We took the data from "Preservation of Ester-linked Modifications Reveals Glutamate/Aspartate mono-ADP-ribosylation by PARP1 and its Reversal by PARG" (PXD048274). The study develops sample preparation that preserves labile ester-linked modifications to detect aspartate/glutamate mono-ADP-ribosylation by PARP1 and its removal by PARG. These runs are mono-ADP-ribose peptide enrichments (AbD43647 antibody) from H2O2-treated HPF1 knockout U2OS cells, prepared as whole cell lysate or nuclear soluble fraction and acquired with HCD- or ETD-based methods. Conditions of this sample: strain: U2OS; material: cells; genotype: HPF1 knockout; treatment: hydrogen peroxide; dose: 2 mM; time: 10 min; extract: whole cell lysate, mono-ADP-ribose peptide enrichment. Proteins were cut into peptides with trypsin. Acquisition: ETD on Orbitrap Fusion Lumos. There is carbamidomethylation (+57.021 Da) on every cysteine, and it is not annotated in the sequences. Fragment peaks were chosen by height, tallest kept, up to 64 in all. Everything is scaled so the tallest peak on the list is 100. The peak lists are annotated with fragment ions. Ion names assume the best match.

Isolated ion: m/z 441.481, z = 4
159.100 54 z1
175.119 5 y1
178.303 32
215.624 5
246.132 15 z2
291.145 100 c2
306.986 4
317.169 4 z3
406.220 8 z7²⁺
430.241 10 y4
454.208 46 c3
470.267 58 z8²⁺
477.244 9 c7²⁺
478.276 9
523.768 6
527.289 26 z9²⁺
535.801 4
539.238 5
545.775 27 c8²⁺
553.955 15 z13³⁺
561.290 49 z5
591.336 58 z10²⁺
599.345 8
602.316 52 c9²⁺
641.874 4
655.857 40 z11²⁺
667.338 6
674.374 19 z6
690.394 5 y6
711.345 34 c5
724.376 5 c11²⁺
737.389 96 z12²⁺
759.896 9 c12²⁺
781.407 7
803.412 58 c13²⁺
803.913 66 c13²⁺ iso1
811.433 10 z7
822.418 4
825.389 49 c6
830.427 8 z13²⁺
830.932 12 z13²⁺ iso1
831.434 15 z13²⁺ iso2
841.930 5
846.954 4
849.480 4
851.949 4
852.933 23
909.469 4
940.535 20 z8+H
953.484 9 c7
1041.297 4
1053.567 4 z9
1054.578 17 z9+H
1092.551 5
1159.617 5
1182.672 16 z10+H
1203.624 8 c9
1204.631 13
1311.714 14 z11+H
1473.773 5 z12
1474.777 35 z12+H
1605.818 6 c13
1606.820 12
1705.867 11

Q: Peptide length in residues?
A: A total of 14 residues.

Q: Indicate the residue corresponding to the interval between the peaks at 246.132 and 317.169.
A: Between the peaks lies a gap of 71.037, matching alanine (A), for which the residue mass is 71.037.

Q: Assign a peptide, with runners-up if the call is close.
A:
#1 SWYEKNKHIFPASR - 99%

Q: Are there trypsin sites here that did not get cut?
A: Cleavage was missed after K5 and K7, for a total of 2.

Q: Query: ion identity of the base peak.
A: For m/z 291.145, the assignment is c2: the first 2 residues (SW), charge 1+.